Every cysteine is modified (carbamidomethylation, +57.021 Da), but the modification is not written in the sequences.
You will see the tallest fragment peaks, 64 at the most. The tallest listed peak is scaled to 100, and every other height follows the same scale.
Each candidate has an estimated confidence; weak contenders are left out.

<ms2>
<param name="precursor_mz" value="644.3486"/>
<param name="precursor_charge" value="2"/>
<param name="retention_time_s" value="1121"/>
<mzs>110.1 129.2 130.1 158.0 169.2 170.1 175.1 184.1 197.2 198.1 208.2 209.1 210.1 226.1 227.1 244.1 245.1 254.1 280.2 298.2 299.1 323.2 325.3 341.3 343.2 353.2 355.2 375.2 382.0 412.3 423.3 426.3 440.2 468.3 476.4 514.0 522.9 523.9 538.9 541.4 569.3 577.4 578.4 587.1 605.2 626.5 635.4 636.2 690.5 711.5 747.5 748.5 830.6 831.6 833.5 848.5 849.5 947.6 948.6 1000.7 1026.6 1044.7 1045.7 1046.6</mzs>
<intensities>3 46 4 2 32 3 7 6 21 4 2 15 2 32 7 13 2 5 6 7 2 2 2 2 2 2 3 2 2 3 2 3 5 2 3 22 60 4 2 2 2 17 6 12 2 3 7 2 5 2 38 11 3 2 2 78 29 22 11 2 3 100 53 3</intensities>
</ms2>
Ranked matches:
- DKPVTGLTTAER: 99%
Chemical formula: C54H94N16O20 | Explained intensity: 72% | Cleavages seen: 10 of 11 | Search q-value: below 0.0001 | Protein: Uncharacterized protein (TGME49_246720, A0A125YIW9) | Protein positions: 50-61 | Observed mass: 1286.683 Da
Fragment matches: 1044.7 = y10, 848.5 = y8, 522.9 = y10^2, 1045.7 = y10 iso1, 747.5 = y7, 226.1 = b2-H2O, 849.5 = y8 iso1, 947.6 = y9, 514.0 = y10-H2O^2, 577.4 = y5, 244.1 = b2, 587.1 = y11^2, 748.5 = y7 iso1, 948.6 = y9 iso1, 175.1 = y1, 578.4 = y5 iso1, 690.5 = y6, 440.2 = b4, 476.4 = y4, 830.6 = y8-H2O, 1026.6 = y10-H2O, 412.3 = a4, 375.2 = y3, 341.3 = b3, 423.3 = b4-NH3, 541.4 = b5, 711.5 = b7

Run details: Source organism: Toxoplasma gondii. Isolated conoid preparation run on 12% Bis-Tris SDS-PAGE, lanes cut into three sections and pooled, in-gel trypsin digestion; 2 h gradient on C18 CSH nanocolumn, Orbitrap Eclipse OT-IT-HCD. The digesting enzyme was trypsin. Tandem mass spectra were obtained on Orbitrap Eclipse. Fragment tolerance: 0.5 m/z.